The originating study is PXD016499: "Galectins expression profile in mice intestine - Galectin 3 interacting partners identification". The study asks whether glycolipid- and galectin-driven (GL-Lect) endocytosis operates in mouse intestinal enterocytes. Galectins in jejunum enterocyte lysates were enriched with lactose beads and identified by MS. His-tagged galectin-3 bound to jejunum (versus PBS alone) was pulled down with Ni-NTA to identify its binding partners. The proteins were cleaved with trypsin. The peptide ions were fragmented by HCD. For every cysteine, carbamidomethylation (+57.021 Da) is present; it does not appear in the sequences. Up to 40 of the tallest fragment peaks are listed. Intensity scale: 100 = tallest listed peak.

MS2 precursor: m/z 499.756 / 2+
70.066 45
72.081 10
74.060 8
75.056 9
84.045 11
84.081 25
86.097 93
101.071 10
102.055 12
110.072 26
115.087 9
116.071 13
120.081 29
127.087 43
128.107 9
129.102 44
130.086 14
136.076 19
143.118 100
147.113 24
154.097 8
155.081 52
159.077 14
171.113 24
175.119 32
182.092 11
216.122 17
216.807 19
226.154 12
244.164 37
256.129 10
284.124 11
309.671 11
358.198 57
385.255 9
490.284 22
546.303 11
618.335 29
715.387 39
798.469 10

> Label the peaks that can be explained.
70.066 [Imm-P], 84.045 [Imm-E-H2O], 101.071 [Imm-Q], 102.055 [Imm-E], 120.081 [Imm-F], 127.087 [a2], 155.081 [b2], 175.119 [y1], 256.129 [a3], 284.124 [b3], 309.671 [y5++], 358.198 [y6++], 618.335 [y5], 715.387 [y6]

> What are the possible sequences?
GPEPPAFQR
Estimated confidence: good
Other contenders: none

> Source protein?
Molybdenum cofactor sulfurase (Mocos, Q14CH1), residues 9 to 17.